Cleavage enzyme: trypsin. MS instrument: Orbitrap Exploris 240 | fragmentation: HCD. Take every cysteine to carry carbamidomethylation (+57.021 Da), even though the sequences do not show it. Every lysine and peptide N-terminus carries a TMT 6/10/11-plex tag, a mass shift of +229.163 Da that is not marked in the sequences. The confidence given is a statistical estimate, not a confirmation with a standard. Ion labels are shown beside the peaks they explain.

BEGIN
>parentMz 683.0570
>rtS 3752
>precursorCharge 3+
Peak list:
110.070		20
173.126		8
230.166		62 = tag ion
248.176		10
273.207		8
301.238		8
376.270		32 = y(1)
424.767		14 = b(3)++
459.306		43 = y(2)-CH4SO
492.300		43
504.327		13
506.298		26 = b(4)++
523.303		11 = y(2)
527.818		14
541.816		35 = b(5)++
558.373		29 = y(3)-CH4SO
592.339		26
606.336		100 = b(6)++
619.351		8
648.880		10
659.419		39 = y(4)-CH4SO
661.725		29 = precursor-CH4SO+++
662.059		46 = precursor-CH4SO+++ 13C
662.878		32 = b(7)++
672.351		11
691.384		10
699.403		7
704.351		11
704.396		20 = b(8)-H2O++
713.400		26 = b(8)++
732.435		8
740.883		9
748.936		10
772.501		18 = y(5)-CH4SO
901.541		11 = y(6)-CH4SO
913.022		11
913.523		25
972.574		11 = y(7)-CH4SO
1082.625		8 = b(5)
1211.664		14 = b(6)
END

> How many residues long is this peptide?
Peptide length = 11 residues.

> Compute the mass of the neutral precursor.
Taking the proton mass 1.00728 off the m/z and then multiplying by 3 gives 2046.149 Da.

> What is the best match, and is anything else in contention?
FKNYAELTVM(+15.99)K
Confidence: firm, 99%